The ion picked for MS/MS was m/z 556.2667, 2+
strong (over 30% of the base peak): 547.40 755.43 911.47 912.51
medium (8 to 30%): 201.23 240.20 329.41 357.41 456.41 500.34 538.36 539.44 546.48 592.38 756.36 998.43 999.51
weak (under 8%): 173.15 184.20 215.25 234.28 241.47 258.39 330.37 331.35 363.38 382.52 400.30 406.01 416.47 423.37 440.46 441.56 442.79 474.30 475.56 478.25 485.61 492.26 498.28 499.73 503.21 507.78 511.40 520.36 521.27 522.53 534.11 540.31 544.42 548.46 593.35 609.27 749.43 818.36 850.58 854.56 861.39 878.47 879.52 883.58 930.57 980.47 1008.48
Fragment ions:
  173.15 a2+
  201.23 b2+
  234.28 y2+
  240.20 b3-H2O+
  329.41 a4+
  357.41 b4+
  363.38 y3+
  456.41 y8++
  478.25 y4+
  520.36 b5+
  547.40 precursor-H2O++
  592.38 y5+
  593.35 y5+ iso1
  749.43 b7+
  755.43 y6+
  756.36 y6+ iso1
  854.56 y7+
  861.39 b8-NH3+
  878.47 b8+
  879.52 b8+ iso1
  911.47 y8+
  912.51 y8+ iso1
  980.47 y9-H2O+
  998.43 y9+
  999.51 y9+ iso1
Proposed sequence: ISGVYNDESK
Est. probability: 0.99
Other contenders: none in contention
Modified residues: none | Elemental formula: C47H74N12O19 | Error: -0.4 ppm | Cleavages seen: 8 of 9 | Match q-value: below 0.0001 | Residues whose order the peaks leave open: S9-K10

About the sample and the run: Species in the dataset: Bathymodiolus thermophilus and Bathymodiolus azoricus. The sample: material: gill tissue. The protease here was trypsin. The fragment scans are low resolution (about ±0.5 m/z).